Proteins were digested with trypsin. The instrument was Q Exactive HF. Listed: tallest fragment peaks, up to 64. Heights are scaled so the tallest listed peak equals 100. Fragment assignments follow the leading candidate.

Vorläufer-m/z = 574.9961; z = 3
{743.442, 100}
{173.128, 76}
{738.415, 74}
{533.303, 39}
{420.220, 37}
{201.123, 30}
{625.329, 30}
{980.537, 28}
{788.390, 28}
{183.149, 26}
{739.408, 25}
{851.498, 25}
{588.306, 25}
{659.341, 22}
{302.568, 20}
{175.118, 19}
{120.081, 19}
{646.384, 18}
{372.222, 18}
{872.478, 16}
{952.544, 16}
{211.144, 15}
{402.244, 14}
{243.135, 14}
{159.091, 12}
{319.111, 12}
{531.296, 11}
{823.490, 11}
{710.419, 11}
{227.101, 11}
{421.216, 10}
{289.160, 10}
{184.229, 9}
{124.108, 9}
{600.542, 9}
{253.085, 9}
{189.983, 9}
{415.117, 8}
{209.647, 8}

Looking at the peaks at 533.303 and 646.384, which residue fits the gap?
The observed gap, 113.081, agrees with the residue mass of leucine or isoleucine (L/I), 113.084.

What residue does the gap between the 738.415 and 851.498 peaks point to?
Gap of 113.083 observed, consistent with residue mass 113.084 for leucine or isoleucine (L/I).

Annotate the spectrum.
ion	m/z
y1 +R	175.118
y4 +SSA	420.220
y5 +L	533.303
y6 +L	646.384
y7 +P	743.442
y7^2+	372.222
y8 +E	872.478
b5	625.329
b6 +L	738.415
b7 +I	851.498
b8 +E	980.537
b13^2+	739.408
a6	710.419
a8	952.544
int. LS-28	173.128
int. PL-28	183.149
int. LS	201.123
int. PL	211.144
int. EP	227.101
int. EL	243.135

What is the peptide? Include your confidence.
LREPELIEPLLSSAR
ID confidence: high
Could also be: none

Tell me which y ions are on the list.
y1, y4, y5, y6, y7 and y8.